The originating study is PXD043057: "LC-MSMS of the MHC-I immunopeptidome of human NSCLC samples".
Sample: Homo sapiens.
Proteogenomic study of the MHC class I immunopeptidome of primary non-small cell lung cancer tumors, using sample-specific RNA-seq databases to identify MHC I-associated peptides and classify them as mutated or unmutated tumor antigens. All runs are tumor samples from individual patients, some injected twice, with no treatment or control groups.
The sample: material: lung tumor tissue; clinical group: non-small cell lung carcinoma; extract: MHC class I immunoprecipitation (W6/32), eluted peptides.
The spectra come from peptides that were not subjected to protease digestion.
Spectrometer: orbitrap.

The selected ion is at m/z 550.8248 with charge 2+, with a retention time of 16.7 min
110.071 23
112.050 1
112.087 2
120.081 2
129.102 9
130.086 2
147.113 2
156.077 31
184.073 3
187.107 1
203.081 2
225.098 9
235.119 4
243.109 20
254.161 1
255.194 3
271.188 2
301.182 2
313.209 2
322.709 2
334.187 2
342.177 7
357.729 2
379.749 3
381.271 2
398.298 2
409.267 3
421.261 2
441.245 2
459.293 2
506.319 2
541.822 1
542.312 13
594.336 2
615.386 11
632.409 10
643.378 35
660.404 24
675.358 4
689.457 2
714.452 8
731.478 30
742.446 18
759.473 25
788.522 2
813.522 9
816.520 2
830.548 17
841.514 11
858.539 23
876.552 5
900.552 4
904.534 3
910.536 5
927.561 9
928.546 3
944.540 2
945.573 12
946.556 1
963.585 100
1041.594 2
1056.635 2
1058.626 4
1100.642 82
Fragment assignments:
  156.08 y1 +H
  243.11 y2 +S
  342.18 y3 +V
  441.25 y4 +V
  675.36 y6 +PH
  944.54 y8 +RL
  313.21 b2 +RR
  660.40 b5 +LPH
  759.47 b6 +V
  858.54 b7 +V
  945.57 b8 +S
  225.10 y2-H2O
  409.27 b3-NH3
  506.32 b4-NH3
  643.38 b5-NH3
  742.45 b6-NH3
  841.51 b7-NH3
  421.26 b7-NH3(2+)
  927.56 b8-H2O
  928.55 b8-NH3
  398.30 a3
  632.41 a5
  731.48 a6
  830.55 a7
  541.82 p-H2O(2+)
  542.31 p-NH3(2+)
  1100.64 p
  187.11 int(VS)
  235.12 int(PH)
  334.19 int(PHV)
  110.07 imm H
  112.09 imm R-NH3
Likeliest peptide: RRLPHVVSH, very high, 99%
PTMs: none; Calculated mass: 1099.6363 Da; Error: -1.1 ppm; Matched intensity: 68%; Bonds covered: 7 of 8; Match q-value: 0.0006; Protein: Transformation/transcription domain-associated protein (TRRAP, Q9Y4A5); Position in protein: 2920-2928; Taxon: Homo sapiens; Measured neutral mass: 1099.635 Da